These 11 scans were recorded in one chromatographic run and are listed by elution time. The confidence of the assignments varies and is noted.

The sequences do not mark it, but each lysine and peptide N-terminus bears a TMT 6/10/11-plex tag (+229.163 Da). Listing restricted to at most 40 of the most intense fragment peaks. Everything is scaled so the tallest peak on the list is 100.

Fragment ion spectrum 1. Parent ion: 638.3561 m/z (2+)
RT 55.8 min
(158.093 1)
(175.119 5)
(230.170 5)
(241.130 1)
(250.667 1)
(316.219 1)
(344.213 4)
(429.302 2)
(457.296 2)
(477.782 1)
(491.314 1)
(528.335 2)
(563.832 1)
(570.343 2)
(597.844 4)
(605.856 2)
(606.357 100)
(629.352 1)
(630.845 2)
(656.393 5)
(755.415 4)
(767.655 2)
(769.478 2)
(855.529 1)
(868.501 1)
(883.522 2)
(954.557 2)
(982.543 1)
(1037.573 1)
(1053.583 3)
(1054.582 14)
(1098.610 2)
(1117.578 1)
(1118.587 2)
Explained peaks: 158.09 (y1-NH3), 175.12 (y1), 230.17 (intact tag), 316.22 (a1), 344.21 (b1), 429.30 (a2), 457.30 (b2), 528.34 (b3), 606.36 (precursor-CH4SO²⁺), 629.35 (precursor-H2O²⁺), 656.39 (b4), 755.42 (y7-CH4SO), 769.48 (b5), 855.53 (a6), 868.50 (y8-CH4SO), 883.52 (b6), 954.56 (b7)
Call: NIAQLNAM[Oxidation]R [high, 99%]

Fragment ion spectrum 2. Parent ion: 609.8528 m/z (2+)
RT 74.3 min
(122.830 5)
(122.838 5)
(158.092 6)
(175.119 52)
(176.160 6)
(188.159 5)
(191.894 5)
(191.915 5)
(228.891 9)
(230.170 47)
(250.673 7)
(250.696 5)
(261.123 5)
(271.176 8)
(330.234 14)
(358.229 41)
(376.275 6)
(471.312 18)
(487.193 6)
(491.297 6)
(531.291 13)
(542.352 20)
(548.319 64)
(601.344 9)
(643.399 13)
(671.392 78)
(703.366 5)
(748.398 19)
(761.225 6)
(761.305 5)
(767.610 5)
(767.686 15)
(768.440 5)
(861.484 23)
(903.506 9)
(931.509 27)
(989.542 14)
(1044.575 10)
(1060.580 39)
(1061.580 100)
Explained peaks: 158.09 (y1-NH3), 175.12 (y1), 230.17 (intact tag), 261.12 (internal PY), 271.18 (y2-NH3), 330.23 (a1), 358.23 (b1), 471.31 (b2), 531.29 (y4-NH3), 542.35 (b3), 548.32 (y4), 601.34 (precursor-NH3²⁺), 643.40 (a4), 671.39 (b4), 748.40 (y6), 768.44 (b5), 861.48 (y7), 931.51 (b6)
Call: QIAEPYIR [fairly high, 90%]

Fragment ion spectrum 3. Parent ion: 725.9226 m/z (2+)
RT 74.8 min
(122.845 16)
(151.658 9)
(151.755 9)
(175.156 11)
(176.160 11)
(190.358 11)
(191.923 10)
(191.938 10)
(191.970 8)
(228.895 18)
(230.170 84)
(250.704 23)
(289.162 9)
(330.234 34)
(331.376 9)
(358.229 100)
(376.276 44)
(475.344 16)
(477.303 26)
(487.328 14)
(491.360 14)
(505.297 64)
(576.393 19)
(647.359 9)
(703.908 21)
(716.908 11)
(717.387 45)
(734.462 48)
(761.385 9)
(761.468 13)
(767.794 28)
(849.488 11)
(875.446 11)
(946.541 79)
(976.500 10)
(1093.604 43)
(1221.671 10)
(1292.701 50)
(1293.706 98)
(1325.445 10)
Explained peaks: 230.17 (intact tag), 330.23 (a1), 358.23 (b1), 376.28 (y1), 475.34 (y2), 477.30 (a2), 505.30 (b2), 576.39 (y3), 716.91 (precursor-H2O²⁺), 734.46 (y5), 849.49 (y6), 875.45 (b6), 946.54 (y7), 976.50 (b7), 1093.60 (y8)
Call: QFPDGTTVK [high, 99%]

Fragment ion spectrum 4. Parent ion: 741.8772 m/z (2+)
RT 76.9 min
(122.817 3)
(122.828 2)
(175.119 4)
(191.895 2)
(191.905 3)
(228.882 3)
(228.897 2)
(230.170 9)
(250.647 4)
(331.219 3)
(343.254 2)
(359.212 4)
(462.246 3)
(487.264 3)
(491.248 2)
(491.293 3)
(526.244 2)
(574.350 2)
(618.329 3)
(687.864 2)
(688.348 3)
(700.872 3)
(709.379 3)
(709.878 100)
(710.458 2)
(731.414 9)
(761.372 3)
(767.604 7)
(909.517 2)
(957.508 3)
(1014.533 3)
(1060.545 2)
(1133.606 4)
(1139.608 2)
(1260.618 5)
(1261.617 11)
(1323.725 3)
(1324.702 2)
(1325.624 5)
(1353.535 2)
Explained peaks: 175.12 (y1), 230.17 (intact tag), 331.22 (a1), 359.21 (b1), 462.25 (y4-CH4SO), 526.24 (y4), 618.33 (b4), 709.88 (precursor-CH4SO²⁺), 731.41 (b5), 957.51 (b7), 1014.53 (b8), 1060.55 (y10-CH4SO)
Call: ETTGLPEGFM[Oxidation]R [fairly high, 90%]

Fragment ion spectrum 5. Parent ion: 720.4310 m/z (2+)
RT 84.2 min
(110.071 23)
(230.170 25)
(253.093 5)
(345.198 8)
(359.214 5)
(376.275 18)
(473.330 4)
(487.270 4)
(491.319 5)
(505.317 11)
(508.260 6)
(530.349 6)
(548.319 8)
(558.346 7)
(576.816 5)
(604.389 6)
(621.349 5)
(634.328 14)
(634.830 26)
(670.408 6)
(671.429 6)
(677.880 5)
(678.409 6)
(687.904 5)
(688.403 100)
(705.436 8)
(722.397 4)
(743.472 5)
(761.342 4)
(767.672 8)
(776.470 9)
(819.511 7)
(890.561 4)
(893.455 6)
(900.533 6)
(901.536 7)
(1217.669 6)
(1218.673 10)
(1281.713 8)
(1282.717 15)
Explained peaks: 230.17 (intact tag), 345.20 (b1), 376.28 (y1), 508.26 (b2), 621.35 (b3), 722.40 (b4), 819.51 (y6)
Call: DYITTAAVK [fairly high, 90%]

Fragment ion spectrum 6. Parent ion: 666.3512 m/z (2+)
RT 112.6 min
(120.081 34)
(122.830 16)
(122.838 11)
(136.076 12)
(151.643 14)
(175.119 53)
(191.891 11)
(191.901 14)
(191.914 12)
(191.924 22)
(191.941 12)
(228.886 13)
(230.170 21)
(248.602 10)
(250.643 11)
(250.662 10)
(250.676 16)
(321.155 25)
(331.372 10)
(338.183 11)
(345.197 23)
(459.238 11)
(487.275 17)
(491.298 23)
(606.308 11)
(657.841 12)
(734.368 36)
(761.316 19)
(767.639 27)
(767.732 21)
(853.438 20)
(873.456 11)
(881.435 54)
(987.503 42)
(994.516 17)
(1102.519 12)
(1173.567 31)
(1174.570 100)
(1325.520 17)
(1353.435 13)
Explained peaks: 120.08 (imm(F)), 136.08 (imm(Y)), 175.12 (y1), 230.17 (intact tag), 321.16 (y2-NH3), 338.18 (y2), 345.20 (b1), 459.24 (b2), 606.31 (b3), 657.84 (precursor-NH3²⁺), 734.37 (b5), 853.44 (a6), 873.46 (y7), 881.44 (b6), 987.50 (y8), 994.52 (b7)
Call: DNFAGFIYR [high, 99%]

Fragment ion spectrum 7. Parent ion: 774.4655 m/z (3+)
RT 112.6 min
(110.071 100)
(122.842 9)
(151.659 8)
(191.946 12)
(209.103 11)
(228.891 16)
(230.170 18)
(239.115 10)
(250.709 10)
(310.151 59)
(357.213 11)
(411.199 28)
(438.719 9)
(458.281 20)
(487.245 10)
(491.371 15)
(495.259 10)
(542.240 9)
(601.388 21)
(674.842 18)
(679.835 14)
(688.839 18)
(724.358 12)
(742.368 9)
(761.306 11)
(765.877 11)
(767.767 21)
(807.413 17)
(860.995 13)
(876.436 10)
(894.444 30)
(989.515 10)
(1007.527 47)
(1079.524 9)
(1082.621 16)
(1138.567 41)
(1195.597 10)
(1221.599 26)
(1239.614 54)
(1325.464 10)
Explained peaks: 230.17 (intact tag), 601.39 (y3), 861.00 (b12²⁺)
Call: VVFSTTAEAIKDPQK [low, 60%]

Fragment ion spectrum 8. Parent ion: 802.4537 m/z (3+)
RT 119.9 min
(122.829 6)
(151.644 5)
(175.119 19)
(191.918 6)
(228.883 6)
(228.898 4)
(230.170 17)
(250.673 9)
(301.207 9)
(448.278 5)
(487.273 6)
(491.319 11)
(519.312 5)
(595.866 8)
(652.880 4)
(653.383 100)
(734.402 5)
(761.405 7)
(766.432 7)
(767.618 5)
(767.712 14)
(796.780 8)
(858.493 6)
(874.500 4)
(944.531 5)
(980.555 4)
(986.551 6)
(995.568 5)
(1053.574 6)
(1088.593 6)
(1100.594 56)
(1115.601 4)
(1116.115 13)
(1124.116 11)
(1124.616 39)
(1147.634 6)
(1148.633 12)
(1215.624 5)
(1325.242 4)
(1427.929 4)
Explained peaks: 175.12 (y1), 230.17 (intact tag), 301.21 (b1), 448.28 (b2), 491.32 (a3), 519.31 (b3), 595.87 (b7²⁺), 653.38 (b8²⁺), 734.40 (b5), 766.43 (b10²⁺), 796.78 (precursor-NH3³⁺), 858.49 (b12²⁺), 874.50 (y8), 944.53 (b14²⁺), 986.55 (b15-NH3²⁺), 1100.59 (y10), 1116.12 (b17²⁺), 1215.62 (y11)
Call: AFATNVKDPEALTATLER [high, 99%]

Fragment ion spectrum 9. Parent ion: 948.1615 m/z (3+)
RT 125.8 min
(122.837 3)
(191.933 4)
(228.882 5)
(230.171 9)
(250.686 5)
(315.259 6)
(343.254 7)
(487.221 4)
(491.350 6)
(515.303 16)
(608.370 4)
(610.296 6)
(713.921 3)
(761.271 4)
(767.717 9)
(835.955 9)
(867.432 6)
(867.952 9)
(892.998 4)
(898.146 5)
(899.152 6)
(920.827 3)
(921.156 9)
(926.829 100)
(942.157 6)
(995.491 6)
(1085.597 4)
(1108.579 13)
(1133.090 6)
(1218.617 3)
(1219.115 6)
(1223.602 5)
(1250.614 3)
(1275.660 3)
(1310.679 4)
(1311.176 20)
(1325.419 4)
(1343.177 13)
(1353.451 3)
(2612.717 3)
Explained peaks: 230.17 (intact tag), 315.26 (a1), 343.25 (b1), 515.30 (b3), 608.37 (b7²⁺), 610.30 (y6), 867.43 (y9), 867.95 (b11²⁺), 926.83 (precursor-CH4SO³⁺), 942.16 (precursor-H2O³⁺), 995.49 (y10), 1108.58 (y11), 1218.62 (y21-CH4SO²⁺), 1219.12 (y21-CH4SO²⁺ iso1), 1223.60 (y12), 1250.61 (y21²⁺)
Call: IGDTLKEM[Oxidation]QEDLQSAVSYAGGR [fairly high, 90%]

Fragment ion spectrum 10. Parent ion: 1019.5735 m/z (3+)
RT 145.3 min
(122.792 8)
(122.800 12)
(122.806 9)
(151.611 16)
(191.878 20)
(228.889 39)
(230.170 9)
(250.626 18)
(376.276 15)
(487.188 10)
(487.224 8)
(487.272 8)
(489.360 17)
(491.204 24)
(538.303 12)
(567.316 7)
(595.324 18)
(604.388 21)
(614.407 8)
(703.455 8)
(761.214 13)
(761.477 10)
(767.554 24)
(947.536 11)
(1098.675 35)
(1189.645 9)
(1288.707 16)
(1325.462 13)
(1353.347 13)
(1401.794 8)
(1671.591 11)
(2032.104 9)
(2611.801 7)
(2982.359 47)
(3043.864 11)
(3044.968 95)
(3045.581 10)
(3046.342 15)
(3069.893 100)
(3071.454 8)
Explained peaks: 230.17 (intact tag), 376.28 (y1), 489.36 (y2), 604.39 (y3), 614.41 (b4), 703.46 (y4), 761.48 (b5), 947.54 (b7), 1098.68 (y8), 1189.65 (b11), 1288.71 (b12), 1401.79 (b13)
Call: TAVLFADGAGGVLVSDQGAPVQAVDLK [fairly high, 90%]

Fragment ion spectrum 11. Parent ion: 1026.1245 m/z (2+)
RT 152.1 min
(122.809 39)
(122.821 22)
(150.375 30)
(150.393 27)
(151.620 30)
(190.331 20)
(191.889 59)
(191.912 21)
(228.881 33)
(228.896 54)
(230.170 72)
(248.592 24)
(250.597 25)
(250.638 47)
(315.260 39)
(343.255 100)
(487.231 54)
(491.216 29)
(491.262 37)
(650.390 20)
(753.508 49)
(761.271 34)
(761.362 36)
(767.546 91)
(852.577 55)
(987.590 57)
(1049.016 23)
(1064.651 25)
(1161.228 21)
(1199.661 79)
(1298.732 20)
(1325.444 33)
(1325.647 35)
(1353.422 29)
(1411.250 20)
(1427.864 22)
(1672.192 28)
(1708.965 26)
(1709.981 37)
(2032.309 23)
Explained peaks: 230.17 (intact tag), 315.26 (a1), 343.26 (b1), 753.51 (b5), 852.58 (b6), 987.59 (y7), 1064.65 (b8), 1199.66 (y9), 1298.73 (y10), 1708.97 (y14), 1709.98 (y14 iso1)
Call: LPTLVVPDPLAAMQK [fairly high, 90%]

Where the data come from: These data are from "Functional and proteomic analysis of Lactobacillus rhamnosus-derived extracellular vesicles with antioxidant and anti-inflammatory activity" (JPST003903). The sample material stems from Lacticaseibacillus rhamnosus. Conditions of this sample: strain: BS-Pro-8 (KCTC 15876BP); material: bacterial vesicles (extracellular vesicles and cell-derived vesicles, pooled); method: TMT 6-plex, nano-LC C18, Orbitrap Exploris 480; tmt channels: extracellular vesicles and cell-derived vesicles. Proteins were cut into peptides with trypsin. Ion dissociation was performed by HCD.